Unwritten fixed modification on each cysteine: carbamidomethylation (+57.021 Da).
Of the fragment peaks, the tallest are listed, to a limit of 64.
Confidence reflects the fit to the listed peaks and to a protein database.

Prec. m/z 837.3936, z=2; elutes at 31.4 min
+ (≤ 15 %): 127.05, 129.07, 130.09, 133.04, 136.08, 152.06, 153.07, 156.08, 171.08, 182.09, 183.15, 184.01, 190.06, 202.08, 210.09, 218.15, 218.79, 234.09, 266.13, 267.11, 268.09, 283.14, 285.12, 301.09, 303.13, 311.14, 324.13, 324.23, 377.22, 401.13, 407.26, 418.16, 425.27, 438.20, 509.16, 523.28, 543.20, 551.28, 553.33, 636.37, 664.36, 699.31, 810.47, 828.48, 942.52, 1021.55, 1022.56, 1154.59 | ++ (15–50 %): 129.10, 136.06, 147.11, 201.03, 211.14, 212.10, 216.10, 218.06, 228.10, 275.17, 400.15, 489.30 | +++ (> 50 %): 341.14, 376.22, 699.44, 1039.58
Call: GCTNSDPNEPILTGAK [high, 99%]
Modified residues: only the fixed ones | Chemical formula: C68H112N20O27S | Theoretical neutral mass: 1672.7726 Da | Organism: Planoprotostelium fungivorum | Observed mass: 1672.773 Da | Residues the ladder does not order: G1-C2, T3-D6, P10-I11
Assignments:
699.44  y7
1039.58  y10
376.22  y4
341.14  int PNE
489.30  y5
218.06  b2
275.17  y3
216.10  int TN
147.11  y1
212.10  int PN
129.10  y1-H2O
211.14  int PI
664.36  int PNEPIL
190.06  a2
828.48  y8
551.28  int PNEPI
183.15  int PI-CO
942.52  y9
130.09  y1-NH3
418.16  int TNSD
218.15  y2
202.08  int NS
303.13  int TNS
438.20  int PNEP
285.12  int TNS-H2O
553.33  int PILTGA
324.23  int PIL
133.04  Imm-C(cam)
129.07  int GA
425.27  int PILT
1022.56  y10-NH3
301.09  b3-H2O
810.47  y8-H2O
1021.55  y10-H2O

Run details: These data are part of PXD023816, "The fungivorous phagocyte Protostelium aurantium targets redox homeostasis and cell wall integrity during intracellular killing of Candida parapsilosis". Species in the dataset: Lodderomyces parapsilosis and Planoprotostelium fungivorum. The study examines how the fungivorous amoeba Protostelium aurantium kills the pathogenic yeast Candida parapsilosis. Intracellular vesicles (cytoplasmic granules) of amoebae fed on C. parapsilosis were isolated, acid-extracted and analysed by proteomics to identify fungolytic vesicular proteins. Experimental condition: material: amoeba trophozoite cytoplasmic granules; medium: 2 mM phosphate buffer with Candida parapsilosis as food; extract: 2% acetic acid extract of membrane pellet, 10 kDa concentrated. Proteins were digested with trypsin. Instrument: Q Exactive HF.